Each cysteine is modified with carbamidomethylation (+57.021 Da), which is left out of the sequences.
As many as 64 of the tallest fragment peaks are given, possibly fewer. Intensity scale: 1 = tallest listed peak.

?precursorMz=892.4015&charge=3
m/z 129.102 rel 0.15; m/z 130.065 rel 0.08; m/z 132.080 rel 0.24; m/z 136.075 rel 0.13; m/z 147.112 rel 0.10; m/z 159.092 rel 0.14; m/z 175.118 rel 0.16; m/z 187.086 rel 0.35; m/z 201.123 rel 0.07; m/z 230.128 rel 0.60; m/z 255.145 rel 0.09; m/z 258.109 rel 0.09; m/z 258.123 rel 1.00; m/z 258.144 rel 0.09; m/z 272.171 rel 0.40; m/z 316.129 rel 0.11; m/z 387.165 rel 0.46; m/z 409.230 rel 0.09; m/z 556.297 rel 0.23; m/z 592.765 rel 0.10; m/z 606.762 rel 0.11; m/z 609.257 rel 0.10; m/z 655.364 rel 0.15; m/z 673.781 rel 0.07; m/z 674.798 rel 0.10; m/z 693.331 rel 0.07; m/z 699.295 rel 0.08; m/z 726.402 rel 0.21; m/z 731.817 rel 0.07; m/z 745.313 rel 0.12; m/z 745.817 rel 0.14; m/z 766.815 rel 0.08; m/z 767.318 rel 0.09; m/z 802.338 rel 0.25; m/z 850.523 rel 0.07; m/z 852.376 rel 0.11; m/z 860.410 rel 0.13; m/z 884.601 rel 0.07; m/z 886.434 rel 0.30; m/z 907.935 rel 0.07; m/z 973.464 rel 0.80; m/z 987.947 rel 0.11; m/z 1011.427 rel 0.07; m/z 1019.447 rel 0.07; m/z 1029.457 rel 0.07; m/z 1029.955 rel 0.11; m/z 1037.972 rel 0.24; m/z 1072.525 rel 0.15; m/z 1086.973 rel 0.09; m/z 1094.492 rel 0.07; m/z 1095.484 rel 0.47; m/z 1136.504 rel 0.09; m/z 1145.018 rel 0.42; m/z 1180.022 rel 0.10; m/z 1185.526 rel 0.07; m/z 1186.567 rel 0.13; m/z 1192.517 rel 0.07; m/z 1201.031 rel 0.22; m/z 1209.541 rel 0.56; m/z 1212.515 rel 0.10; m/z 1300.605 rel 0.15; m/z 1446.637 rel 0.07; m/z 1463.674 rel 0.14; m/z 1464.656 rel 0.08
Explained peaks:
| m/z | ion |
|---|---|
| 175.118 | y1 |
| 272.171 | y2 |
| 409.230 | y3 |
| 556.297 | y4 |
| 655.364 | y5 |
| 726.402 | y6 |
| 886.434 | y7 |
| 973.464 | y8 |
| 1072.525 | y9 |
| 1186.567 | y10 |
| 1300.605 | y11 |
| 1463.674 | y12 |
| 1037.972 | y17++ |
| 1095.484 | y18++ |
| 1145.018 | y19++ |
| 1209.541 | y20++ |
| 258.123 | b2 |
| 387.165 | b3 |
| 1212.515 | b10 |
| 606.762 | b10++ |
| 745.313 | b12++ |
| 802.338 | b13++ |
| 255.145 | y2-NH3 |
| 1029.457 | y17-NH3++ |
| 1086.973 | y18-NH3++ |
| 1136.504 | y19-NH3++ |
| 1201.031 | y20-NH3++ |
| 230.128 | a2 |
| 316.129 | internal-WE |
| 136.075 | imm(Y) |
| 159.092 | imm(W) |
| 745.817 | b12++ isotope |
| 1029.955 | y17-NH3++ isotope |
Top candidate: AWEVDTCRGHYNNVSCAVFHPR
Estimated probability: 99%
Theoretical neutral mass: 2674.1918 Da
Mass error: -3.4 ppm
Protein match: Coatomer subunit alpha (COPA, P53621)
Position in protein: 239-260
Order taken from the database: A1-W2, T6-H10

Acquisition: Material from Homo sapiens was analysed. Recorded for this sample: clinical group: histologically normal; time: fetal; material: testis; extract: basic reversed-phase peptide fractionation; method: basic reversed-phase fractionation, LTQ Orbitrap Elite; fraction: 10. enzyme=trypsin. Peptide fragmentation: HCD.